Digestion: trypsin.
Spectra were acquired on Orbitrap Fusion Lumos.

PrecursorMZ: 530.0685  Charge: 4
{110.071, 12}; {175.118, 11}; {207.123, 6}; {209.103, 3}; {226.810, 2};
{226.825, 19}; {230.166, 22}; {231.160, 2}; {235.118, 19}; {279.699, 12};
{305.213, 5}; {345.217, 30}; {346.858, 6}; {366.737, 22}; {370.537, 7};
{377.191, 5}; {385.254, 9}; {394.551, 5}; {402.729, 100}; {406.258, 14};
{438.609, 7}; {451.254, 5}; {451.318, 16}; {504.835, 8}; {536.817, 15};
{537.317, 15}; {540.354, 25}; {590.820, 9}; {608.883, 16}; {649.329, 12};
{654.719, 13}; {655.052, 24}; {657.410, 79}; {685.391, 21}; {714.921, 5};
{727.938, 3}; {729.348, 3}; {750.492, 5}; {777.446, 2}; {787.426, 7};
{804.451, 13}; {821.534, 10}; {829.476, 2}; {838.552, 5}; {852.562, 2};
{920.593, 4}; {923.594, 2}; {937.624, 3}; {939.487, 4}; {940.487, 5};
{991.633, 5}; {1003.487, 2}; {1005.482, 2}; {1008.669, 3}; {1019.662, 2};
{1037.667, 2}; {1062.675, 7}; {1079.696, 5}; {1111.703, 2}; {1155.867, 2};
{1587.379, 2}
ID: [+304.2071]-RIDDPHAAVAILRPLR
Certainty: very high
Mass error: -4.9 ppm; Intensity explained: 66%
Explained peaks:
ion	m/z
b4²⁺	402.729
y12²⁺	657.410
b3²⁺	345.217
y10²⁺	540.354
int PH	235.118
y11²⁺	608.883
y11³⁺	406.258
b4	804.451
imm H	110.071
y1	175.118
y7-NH3	821.534
y3	385.254
b8²⁺	590.820
y9²⁺	504.835
b7³⁺	370.537
b4-NH3	787.426
y12³⁺	438.609
y10-NH3	1062.675
b6³⁺	346.858
int PH-CO	207.123
tag ion	305.213
b5²⁺	451.254
y10	1079.696
y13²⁺	714.921
y7	838.552
int PHAA	377.191
y6-NH3	750.492
y9-NH3	991.633
y8-NH3	920.593
y9	1008.669
y8	937.624
int HA	209.103
b1²⁺	231.160